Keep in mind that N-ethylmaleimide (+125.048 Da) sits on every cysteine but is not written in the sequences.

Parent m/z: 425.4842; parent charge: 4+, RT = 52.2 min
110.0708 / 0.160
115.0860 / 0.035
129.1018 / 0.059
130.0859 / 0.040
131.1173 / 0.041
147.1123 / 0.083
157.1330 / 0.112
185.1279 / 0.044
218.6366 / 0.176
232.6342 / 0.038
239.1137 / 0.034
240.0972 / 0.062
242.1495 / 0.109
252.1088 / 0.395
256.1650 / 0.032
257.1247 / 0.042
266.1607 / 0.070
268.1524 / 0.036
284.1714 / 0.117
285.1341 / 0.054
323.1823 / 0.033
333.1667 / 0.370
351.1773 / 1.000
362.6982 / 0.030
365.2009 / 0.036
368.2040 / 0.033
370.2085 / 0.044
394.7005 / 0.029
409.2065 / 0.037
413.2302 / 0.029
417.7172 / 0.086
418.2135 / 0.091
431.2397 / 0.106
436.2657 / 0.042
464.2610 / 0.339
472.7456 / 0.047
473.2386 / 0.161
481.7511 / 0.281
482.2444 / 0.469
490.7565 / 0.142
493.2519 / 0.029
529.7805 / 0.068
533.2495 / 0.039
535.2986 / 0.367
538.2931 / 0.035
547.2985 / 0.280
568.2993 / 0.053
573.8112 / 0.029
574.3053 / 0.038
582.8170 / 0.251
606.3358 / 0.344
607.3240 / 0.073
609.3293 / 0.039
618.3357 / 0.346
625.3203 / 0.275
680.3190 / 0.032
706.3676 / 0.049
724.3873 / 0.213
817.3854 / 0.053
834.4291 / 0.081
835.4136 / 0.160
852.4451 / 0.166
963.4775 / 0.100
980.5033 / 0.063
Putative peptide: HNVIAALQQVGHFHK [very high]
PTMs: none
Elemental formula: C77H119N25O19
Calculated monoisotopic mass: 1697.9114 Da
Error: -2.2 ppm
Measured neutral mass: 1697.908 Da
Interpreted peaks:
m/z 110.0708: immonium H
m/z 129.1018: y1-18
m/z 130.0859: y1-17
m/z 147.1123: y1
m/z 157.1330: internal-IA-28
m/z 185.1279: internal-IA
m/z 232.6342: b4^2
m/z 242.1495: internal-LQ
m/z 252.1088: b2
m/z 256.1650: internal-IAA
m/z 257.1247: internal-QQ
m/z 266.1607: y2-18
m/z 268.1524: b5^2
m/z 284.1714: y2
m/z 285.1341: internal-HF
m/z 323.1823: a3
m/z 333.1667: b3-18
m/z 351.1773: b3
m/z 362.6982: y6^2
m/z 365.2009: y9^3
m/z 370.2085: internal-LQQ
m/z 413.2302: y3-18
m/z 418.2135: y7-17^2
m/z 431.2397: y3
m/z 436.2657: a4
m/z 464.2610: b4
m/z 482.2444: y8-17^2
m/z 490.7565: y8^2
m/z 535.2986: b5
m/z 547.2985: y9^2
m/z 568.2993: y4
m/z 574.3053: y10-17^2
m/z 582.8170: y10^2
m/z 606.3358: b6
m/z 618.3357: y11^2
m/z 625.3203: y5
m/z 724.3873: y6
m/z 835.4136: y7-17
m/z 852.4451: y7
m/z 963.4775: y8-17
m/z 980.5033: y8

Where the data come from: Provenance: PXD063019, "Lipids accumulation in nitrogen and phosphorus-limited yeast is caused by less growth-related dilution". Species listed for the study: Yarrowia lipolytica and Rhodotorula toruloides. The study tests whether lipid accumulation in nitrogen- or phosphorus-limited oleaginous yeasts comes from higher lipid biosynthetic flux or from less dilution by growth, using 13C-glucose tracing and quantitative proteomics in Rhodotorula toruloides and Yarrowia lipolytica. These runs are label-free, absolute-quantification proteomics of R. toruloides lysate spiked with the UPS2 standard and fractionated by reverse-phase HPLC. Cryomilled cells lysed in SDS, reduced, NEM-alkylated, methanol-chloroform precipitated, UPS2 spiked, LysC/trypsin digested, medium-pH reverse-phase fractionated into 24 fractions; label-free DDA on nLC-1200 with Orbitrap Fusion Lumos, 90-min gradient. Experimental condition: strain: IFO0880; material: cells; method: label-free data-dependent acquisition, Orbitrap Fusion Lumos. Protease for the digest: trypsin. The technique used to fragment the peptides was HCD.